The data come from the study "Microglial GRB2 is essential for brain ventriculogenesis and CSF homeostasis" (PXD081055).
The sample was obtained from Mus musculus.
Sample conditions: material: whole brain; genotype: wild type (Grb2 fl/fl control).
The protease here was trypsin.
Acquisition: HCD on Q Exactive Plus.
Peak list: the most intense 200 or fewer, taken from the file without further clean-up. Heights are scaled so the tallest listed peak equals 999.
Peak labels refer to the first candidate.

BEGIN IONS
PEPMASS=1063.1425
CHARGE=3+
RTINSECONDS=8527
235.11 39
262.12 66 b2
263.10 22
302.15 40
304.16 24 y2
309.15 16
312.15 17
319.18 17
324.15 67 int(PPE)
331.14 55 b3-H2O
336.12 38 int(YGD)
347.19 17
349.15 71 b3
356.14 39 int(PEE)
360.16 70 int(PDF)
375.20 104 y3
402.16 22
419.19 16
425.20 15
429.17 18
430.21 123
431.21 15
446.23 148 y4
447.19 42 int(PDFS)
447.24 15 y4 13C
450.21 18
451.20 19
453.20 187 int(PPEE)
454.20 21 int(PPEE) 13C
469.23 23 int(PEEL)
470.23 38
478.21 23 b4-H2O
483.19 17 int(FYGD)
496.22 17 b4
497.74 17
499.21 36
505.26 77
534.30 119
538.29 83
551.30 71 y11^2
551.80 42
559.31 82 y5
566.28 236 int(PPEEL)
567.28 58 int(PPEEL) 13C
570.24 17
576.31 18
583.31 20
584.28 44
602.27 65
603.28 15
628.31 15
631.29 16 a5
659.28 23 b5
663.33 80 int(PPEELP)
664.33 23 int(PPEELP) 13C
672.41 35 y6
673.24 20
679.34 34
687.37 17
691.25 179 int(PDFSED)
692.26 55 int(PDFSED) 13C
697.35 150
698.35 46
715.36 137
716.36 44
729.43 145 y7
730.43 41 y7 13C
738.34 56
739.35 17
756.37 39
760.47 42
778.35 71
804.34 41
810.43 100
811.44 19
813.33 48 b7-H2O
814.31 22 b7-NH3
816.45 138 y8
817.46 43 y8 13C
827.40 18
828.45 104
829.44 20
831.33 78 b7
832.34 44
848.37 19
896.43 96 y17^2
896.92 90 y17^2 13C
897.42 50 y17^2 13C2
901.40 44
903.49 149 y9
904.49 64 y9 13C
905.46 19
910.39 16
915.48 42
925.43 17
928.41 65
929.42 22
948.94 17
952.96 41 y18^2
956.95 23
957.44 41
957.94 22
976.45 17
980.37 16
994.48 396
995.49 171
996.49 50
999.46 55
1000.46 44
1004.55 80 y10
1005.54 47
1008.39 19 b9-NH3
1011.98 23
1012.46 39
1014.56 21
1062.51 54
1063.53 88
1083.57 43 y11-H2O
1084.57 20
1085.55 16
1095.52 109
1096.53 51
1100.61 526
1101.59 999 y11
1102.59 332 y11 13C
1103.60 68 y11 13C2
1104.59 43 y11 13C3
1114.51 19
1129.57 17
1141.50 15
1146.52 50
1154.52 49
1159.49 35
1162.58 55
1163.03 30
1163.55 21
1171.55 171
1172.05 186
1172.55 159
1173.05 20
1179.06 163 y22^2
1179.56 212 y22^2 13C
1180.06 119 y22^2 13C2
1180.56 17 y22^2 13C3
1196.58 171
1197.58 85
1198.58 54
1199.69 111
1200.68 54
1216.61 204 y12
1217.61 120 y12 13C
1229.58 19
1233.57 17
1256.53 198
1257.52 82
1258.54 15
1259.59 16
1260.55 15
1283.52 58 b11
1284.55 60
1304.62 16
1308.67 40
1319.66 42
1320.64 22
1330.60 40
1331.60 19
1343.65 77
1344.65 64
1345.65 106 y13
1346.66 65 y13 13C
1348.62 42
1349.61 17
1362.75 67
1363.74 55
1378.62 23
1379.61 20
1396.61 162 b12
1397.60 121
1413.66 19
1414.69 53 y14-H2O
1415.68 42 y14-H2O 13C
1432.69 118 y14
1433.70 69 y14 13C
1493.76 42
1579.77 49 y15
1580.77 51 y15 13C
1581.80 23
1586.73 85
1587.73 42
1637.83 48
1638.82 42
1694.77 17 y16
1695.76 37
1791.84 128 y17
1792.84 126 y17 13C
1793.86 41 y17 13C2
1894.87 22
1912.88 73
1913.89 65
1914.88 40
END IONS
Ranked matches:
#1 FNSFYGDPPEELPDFSEDPTSSGLLAAER [0.90]
Molecular formula: C142H203N33O51
Mass error: -7.8 ppm
Intensity explained: 48%
Backbone bonds with an ion: 22 of 28
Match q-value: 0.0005
Species: Mus musculus
Order not shown by the fragments: F1-N2, G6-D7, P8-E11, E28-R29